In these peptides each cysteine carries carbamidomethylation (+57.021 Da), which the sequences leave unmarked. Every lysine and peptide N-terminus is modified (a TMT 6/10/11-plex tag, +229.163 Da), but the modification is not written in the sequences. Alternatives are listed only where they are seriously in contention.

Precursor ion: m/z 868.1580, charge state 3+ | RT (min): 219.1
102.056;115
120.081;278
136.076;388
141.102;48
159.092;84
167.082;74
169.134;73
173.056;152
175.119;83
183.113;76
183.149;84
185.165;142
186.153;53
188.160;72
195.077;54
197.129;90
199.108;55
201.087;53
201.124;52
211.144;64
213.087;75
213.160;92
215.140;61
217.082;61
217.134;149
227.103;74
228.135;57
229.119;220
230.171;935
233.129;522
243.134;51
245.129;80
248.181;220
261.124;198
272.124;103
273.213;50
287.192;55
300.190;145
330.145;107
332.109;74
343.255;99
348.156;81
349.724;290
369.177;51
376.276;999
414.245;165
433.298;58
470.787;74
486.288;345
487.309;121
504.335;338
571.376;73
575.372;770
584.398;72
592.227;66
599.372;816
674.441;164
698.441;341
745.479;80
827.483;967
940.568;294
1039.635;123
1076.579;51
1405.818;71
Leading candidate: GQALVEIVLNPYSEDAVAQK (confidence 0.99)
Mods: only the fixed ones
Calculated monoisotopic mass: 2601.4420 Da
Precursor mass error: +3.9 ppm
Explained intensity: 73%
Backbone bonds with an ion: 13 of 19
Stretches of unproven order: Q2-A3, L9-Y12, S13-D15
Fragment ions: imm E (102.056) | imm Y (136.076) | int. LV-CO (185.165) | int. VE-CO (201.124) | int. LV (213.160) | int. EI-CO (215.140) | int. SE (217.082) | int. LN (228.135) | int. VE (229.119) | whole tag (230.171) | int. PY-CO (233.129) | int. EI (243.134) | int. PY (261.124) | b1 (287.192) | int. PYS-H2O (330.145) | int. SED (332.109) | int. PYS (348.156) | y1 (376.276) | b3 (486.288) | y2-NH3 (487.309) | y2 (504.335) | a4 (571.376) | y3 (575.372) | int. PYSED (592.227) | b4 (599.372) | y4 (674.441) | b5 (698.441) | y5 (745.479) | b6 (827.483) | b7 (940.568) | b8 (1039.635) | y8 (1076.579)

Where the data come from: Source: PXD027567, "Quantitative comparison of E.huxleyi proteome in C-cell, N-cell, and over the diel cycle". Species of origin: Emiliania huxleyi. Cleavage enzyme: trypsin. Acquisition details: instrument Q Exactive HF, fragmentation HCD.